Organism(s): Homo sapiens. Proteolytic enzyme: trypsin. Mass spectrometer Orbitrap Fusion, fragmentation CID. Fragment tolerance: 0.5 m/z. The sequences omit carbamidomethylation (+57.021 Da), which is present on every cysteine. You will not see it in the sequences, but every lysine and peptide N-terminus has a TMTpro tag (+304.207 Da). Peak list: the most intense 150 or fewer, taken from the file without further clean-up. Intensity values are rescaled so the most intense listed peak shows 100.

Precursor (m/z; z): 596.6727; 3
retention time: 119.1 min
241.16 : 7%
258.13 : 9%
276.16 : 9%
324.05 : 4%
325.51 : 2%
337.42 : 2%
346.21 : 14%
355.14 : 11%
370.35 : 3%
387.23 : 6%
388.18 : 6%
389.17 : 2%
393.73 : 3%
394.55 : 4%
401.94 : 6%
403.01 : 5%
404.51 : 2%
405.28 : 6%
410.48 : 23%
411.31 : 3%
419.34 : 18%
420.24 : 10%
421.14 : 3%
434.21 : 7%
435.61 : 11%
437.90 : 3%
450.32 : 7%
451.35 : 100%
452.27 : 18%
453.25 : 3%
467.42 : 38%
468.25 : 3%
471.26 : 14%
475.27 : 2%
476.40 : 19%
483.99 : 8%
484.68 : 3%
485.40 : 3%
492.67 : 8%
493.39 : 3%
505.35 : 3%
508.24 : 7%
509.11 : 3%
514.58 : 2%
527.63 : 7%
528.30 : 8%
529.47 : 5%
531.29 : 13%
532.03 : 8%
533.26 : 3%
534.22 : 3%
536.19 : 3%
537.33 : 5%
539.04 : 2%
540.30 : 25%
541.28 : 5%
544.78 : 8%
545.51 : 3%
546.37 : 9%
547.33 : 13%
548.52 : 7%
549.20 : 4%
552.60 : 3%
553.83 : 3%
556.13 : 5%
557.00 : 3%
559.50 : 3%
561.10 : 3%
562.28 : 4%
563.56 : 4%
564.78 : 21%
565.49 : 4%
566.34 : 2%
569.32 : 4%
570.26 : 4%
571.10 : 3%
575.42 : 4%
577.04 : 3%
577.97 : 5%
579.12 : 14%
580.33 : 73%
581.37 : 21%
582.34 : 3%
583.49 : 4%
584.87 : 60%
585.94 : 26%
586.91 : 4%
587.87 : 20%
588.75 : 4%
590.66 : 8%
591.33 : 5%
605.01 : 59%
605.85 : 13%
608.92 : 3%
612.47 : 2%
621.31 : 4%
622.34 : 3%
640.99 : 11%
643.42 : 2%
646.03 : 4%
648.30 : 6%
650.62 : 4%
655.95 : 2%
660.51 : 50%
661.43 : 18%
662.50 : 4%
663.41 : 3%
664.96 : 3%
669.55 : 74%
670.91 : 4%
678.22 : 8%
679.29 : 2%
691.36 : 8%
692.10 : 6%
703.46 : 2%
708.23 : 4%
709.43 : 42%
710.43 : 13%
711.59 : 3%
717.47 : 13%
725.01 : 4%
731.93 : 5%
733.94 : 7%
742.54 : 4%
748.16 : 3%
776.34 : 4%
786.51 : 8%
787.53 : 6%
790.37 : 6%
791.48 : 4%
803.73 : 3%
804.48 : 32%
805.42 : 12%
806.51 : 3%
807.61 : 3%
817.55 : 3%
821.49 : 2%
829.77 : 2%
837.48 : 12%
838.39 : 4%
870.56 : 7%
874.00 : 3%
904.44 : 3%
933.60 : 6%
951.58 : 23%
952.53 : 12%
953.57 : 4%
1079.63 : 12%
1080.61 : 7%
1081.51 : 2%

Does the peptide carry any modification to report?
None to report.

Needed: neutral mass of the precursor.
1786.996 Da, from (m/z − 1.00728) × 3.

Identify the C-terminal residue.
Lysine, i.e. K.

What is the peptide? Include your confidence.
ELIGSFQEEK - 0.99

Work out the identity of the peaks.
451.35 y1, 580.33 y2, 709.43 y3, 837.48 y4, 419.34 y4++, 564.78 y7++, 678.22 y9++, 547.33 b2, 717.47 b4, 804.48 b5, 951.58 b6, 476.40 b6++, 1079.63 b7, 540.30 b7++, 605.01 b8++, 669.55 b9++, 467.42 b6-H2O++, 531.29 b7-H2O++, 660.51 b3 or b9-H2O++, 452.27 y1 M+1, 581.37 y2 M+1, 710.43 y3 M+1, 805.42 b5 M+1, 838.39 y4 M+1, 952.53 b6 M+1, 1080.61 b7 M+1

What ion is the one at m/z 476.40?
Identity of m/z 476.40: b6++ - the first 6 residues (ELIGSF), charge 2+.